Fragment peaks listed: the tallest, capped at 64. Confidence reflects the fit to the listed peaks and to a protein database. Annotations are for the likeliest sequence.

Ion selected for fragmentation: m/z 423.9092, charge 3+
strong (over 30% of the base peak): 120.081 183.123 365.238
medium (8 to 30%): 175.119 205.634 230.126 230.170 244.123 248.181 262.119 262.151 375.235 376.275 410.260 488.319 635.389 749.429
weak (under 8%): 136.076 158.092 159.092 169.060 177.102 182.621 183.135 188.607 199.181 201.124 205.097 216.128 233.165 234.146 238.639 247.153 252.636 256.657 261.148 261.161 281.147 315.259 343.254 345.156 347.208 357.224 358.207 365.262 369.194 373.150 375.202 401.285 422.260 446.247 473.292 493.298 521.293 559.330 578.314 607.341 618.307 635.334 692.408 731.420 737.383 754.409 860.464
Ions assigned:
ion	m/z
y1 +R	175.119
y2 +S	262.151
y3 +I	375.235
y4 +L	488.319
y5 +F	635.389
y6 +G	692.408
y7 +G	749.429
b2 +(tmt)-YQ	521.293
b3 +G	578.314
b4 +G	635.334
y1-NH3	158.092
y3-H2O	357.224
y3-NH3	358.207
y7-H2O	731.420
y8-NH3	860.464
b4-NH3	618.307
a1	365.238
a2	493.298
a4	607.341
int. GF-CO	177.102
int. IS	201.124
int. GF	205.097
int. FL-CO	233.165
int. FL	261.161
int. GGF	262.119
int. GGFL	375.202
imm(F)	120.081
imm(Y)	136.076
tag ion	230.170
Shortlist:
- (tmt)-YQGGFLISR 0.99
Chemical formula: C56[13C]4H93N14[15N]O15; Theoretical neutral mass: 1268.7080 Da; Mass error: -1.8 ppm; Intensity explained: 56%; Protein's organism: Homo sapiens; Precursor neutral mass: 1268.706 Da

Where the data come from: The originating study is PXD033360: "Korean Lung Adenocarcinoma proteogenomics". The origin of the sample is Homo sapiens. Recorded for this sample: material: lung tissue; clinical group: never-smoker lung adenocarcinoma without EGFR or ALK alteration; extract: tryptic peptides, high-pH reversed-phase fraction, global proteome; fraction: 19. Digested with trypsin. Spectra were acquired by HCD fragmentation; the instrument was Q Exactive.